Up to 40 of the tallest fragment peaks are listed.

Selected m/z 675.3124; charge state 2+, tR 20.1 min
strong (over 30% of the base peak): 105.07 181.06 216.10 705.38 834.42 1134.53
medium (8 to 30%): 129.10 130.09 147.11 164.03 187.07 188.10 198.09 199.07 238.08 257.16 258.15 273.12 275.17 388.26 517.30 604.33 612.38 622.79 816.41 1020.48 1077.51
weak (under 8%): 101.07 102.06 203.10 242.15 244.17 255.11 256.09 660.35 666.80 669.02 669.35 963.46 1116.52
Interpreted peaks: 147.11 [y1], 275.17 [y2], 388.26 [y3], 517.30 [y4], 604.33 [y5], 705.38 [y6], 834.42 [y7], 963.46 [y8], 1020.48 [y9], 1077.51 [y10], 1134.53 [y11], 216.10 [b2], 273.12 [b3], 129.10 [y1-H2O], 130.09 [y1-NH3], 257.16 [y2-H2O], 258.15 [y2-NH3], 816.41 [y7-H2O], 1116.52 [y11-H2O], 622.79 [y12-H2O 2+], 198.09 [b2-H2O], 199.07 [b2-NH3], 255.11 [b3-H2O], 256.09 [b3-NH3], 188.10 [a2], 666.80 [precursor-NH3 2+], 187.07 [internal GE], 242.15 [internal IQ], 101.07 [imm(Q)], 102.06 [imm(E)]
Proposed sequence: SQGGGEETSEIQK
Confidence: firm
Modifications: none
Chemical formula: C53H88N16O25
Matched intensity: 74%
Bond coverage: 11 of 12
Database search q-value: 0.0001
Organism: Sparus aurata
Precursor neutral mass: 1348.610 Da
Order taken from the database: S1-Q2

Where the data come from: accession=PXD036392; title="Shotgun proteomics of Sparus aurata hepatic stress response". Sample: Sparus aurata. Digestion of the proteins employed trypsin. The experiment used Q Exactive as its mass spectrometer.